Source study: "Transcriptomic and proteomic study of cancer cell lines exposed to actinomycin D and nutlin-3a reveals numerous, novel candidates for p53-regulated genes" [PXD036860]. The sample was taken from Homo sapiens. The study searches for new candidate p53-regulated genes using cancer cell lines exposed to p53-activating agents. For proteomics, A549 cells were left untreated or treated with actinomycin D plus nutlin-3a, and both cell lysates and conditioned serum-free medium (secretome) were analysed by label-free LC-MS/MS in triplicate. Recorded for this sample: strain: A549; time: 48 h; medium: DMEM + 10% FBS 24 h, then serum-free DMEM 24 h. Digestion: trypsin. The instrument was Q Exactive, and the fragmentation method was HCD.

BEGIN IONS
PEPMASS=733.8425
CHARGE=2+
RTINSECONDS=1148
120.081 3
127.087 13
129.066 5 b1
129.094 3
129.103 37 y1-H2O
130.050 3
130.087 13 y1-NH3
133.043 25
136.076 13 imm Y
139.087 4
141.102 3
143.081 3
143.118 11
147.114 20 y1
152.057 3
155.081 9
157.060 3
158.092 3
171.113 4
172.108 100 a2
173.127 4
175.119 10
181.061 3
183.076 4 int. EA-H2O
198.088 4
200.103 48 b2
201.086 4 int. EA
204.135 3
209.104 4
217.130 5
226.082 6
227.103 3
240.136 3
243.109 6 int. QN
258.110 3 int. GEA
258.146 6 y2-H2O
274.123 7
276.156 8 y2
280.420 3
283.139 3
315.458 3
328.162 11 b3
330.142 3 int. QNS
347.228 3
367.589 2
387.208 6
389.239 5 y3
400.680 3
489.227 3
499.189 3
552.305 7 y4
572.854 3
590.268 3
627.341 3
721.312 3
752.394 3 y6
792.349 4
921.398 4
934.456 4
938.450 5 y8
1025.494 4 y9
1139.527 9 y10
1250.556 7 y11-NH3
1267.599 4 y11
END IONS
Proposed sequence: (+57.02)-AAQNSGEAEYIEK
Confidence: fairly high, 85%
Formula: C61H95N17O25; Theoretical neutral mass: 1465.6685 Da; Mass error: +1.3 ppm; Cleavages seen: 10 of 12; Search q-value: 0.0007; Taxon: Homo sapiens; Order not shown by the fragments: G6-E7, A8-E9